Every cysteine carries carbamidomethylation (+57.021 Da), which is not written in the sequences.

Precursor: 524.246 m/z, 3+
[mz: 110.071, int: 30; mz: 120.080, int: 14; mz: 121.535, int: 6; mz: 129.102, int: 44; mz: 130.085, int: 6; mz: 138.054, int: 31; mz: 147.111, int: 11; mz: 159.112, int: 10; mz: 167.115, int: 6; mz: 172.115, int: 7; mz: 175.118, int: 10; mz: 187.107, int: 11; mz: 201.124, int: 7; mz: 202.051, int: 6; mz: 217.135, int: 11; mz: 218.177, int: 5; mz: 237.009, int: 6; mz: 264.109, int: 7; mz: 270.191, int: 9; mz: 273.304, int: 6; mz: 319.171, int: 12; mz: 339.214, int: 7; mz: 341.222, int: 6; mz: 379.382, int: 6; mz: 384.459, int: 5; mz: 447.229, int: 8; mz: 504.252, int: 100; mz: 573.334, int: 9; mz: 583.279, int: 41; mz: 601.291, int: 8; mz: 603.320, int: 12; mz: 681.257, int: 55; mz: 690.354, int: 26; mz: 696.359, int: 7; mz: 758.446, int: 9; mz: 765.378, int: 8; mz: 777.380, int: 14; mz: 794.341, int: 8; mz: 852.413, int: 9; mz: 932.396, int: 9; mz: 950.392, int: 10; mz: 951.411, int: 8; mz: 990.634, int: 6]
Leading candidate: RLS(ph)EDISSVGQGSR - very high
Molecular formula: C59H104N21O27P
Monoisotopic mass: 1569.7148 Da
Share of listed intensity explained: 57%
Neutral mass: 1569.716 Da
Annotation: 175.12 y1 | 319.17 y3 | 447.23 y4 | 504.25 y5 | 603.32 y6 | 690.35 y7 | 777.38 y8 | 270.19 b2 | 681.26 b5 | 794.34 b6 | 339.21 b3-H3PO4 | 583.28 b5-H3PO4 | 696.36 b6-H3PO4 | 950.39 b8-H2O | 159.11 internal-SV-CO | 187.11 internal-SV | 201.12 internal-IS | 951.41 b8-H2O 13C

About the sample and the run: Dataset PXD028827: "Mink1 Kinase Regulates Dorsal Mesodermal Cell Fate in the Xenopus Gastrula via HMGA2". The sample material stems from Xenopus tropicalis. The sample: material: whole embryo lysate, soluble fraction; genotype: mink1 crispant; treatment: Cas9 with mink1 sgRNA injection; time: stage 11.5. The instrument was LTQ Orbitrap Elite.